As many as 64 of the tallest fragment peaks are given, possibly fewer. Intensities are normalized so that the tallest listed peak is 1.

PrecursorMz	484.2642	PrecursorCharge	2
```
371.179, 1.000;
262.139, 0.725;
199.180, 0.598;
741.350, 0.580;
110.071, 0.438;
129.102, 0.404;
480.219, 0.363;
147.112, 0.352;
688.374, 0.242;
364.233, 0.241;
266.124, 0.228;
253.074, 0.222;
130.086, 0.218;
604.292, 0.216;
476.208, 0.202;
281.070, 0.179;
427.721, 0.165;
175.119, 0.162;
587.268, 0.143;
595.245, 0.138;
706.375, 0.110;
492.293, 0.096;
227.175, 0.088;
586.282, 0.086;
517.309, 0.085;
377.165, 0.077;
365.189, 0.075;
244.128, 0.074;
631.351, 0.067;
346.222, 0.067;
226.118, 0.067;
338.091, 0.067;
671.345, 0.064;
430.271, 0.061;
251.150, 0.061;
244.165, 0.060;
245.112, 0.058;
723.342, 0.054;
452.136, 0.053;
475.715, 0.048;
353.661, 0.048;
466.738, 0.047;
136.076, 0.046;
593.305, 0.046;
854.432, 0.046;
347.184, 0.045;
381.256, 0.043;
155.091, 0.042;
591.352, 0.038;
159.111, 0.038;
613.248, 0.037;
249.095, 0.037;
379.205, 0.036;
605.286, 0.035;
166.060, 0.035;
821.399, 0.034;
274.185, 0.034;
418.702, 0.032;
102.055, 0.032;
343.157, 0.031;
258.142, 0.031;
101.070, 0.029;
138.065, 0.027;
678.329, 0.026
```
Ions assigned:
y6^2+: 371.179
y2: 262.139
a2: 199.180
y6: 741.350
imm(H): 110.071
y1-H2O: 129.102
internal HQVD: 480.219
y1: 147.112
b6-H2O: 688.374
b3: 364.233
internal HQ: 266.124
y1-NH3: 130.086
y5: 604.292
y7^2+: 427.721
y5-NH3: 587.268
b4: 492.293
b2: 227.175
y5-H2O: 586.282
y3: 377.165
y2-H2O: 244.128
b3-H2O: 346.222
internal IH: 251.150
y2-NH3: 245.112
y6-H2O: 723.342
y7: 854.432
internal IHQ: 379.205
imm(Q): 101.070
Matches: {"LIHQVDDK": "high, 99%"}
Backbone bonds with an ion: 7 of 7; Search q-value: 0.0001

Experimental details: The sample analysed here came from Marchantia polymorpha. Experimental condition: run type: fraction series; material: thallus with rhizoids; pooled conditions: Tak-1, Tak-2, Mpfer-1, Mpmri-1; extract: strong cation exchange fractionation; fraction: SCX fraction 7. The proteins underwent trypsin digestion. MS/MS on Q Exactive Plus, fragmentation by HCD.